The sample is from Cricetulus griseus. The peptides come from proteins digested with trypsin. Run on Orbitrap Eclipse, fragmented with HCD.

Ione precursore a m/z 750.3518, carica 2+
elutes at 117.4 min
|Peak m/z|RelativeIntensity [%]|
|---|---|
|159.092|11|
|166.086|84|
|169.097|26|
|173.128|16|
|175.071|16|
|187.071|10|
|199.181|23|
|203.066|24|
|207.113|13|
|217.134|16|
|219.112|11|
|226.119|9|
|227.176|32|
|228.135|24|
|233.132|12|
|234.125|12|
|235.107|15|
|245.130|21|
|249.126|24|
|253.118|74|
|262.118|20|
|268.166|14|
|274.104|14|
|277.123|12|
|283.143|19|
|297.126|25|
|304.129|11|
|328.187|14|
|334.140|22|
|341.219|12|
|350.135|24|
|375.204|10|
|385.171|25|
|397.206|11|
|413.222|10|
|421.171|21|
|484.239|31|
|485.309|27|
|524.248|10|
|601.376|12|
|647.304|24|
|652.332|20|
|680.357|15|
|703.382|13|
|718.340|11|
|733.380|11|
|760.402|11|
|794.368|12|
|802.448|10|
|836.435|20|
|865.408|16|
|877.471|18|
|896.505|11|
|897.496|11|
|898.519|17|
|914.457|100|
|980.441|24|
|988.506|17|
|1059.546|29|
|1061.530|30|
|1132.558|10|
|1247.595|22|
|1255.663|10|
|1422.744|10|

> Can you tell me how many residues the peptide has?
14 residues.

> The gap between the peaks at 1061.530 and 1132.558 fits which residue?
Between the peaks lies a gap of 71.028, matching alanine (A), for which the residue mass is 71.037.

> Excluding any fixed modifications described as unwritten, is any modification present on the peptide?
No, nothing to report.

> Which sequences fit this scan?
{"APVPTGEVYFADSF": "99%"}

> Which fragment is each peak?
y1: 166.09
b2: 169.10
y2-H2O: 235.11
y2: 253.12
b3: 268.17
int(ADS): 274.10
int(FAD): 334.14
y3-H2O: 350.14
int(PTGE): 385.17
y4-H2O: 421.17
int(PTGEV): 484.24
int(PTGEVY): 647.30
b7: 652.33
b8-H2O: 733.38
b9: 914.46
b10: 1061.53
b11: 1132.56
b12: 1247.60

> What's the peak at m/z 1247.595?
At m/z 1247.595: b12, corresponding to the first 12 residues (APVPTGEVYFAD), charge 1+.

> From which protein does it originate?
Calnexin (H671_7g18220, A0A061I3K8), residues 63 to 76 (other genes whose proteins hold it: 1).

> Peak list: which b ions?
b2, b3, b7, b9, b10, b11 and b12.